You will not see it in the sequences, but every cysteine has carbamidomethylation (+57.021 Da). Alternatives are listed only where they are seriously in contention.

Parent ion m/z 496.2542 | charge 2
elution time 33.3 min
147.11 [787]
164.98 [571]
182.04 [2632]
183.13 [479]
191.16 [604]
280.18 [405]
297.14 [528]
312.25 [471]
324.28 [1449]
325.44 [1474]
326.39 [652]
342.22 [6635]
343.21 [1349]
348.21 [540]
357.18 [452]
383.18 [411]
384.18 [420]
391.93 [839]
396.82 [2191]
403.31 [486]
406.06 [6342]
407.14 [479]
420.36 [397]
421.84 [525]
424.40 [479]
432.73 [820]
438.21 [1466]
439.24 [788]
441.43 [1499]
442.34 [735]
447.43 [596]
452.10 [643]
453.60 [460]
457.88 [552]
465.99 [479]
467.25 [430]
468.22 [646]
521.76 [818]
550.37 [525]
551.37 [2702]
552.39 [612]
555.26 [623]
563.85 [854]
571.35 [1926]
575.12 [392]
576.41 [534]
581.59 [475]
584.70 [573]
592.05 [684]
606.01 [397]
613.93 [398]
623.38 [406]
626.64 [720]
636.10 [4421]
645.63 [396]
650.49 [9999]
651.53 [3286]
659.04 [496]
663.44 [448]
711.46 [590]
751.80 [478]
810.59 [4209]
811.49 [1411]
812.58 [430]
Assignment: RPPTVVCY
Confidence: probable, 95%
Mods: only the fixed ones; Precursor mass error: -1.9 ppm; Explained intensity: 52%; Backbone bonds with an ion: 3 of 7
Peak annotations: y1 at 182.04, y2 at 342.22, y3 at 441.43, b5 at 551.37, b6 at 650.49, b7 at 810.59, b7(2+) at 406.06, y2-18 at 324.28, y5-18 at 623.38, b5 iso1 at 552.39, b6 iso1 at 651.53, b7 iso1 at 811.49

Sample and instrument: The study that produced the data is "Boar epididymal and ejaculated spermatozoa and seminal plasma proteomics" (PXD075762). Sample species: Sus scrofa domesticus. The sample: strain: Pietrain; material: ejaculated spermatozoa; health: mature fertile; fraction: gel band 18; extract: SDS extraction, SDS-PAGE in-gel tryptic digest. Digestion protease: trypsin. Spectra were acquired by CID fragmentation; the instrument was LTQ Orbitrap Velos. Fragment masses are of low resolution, good to about 0.5 m/z.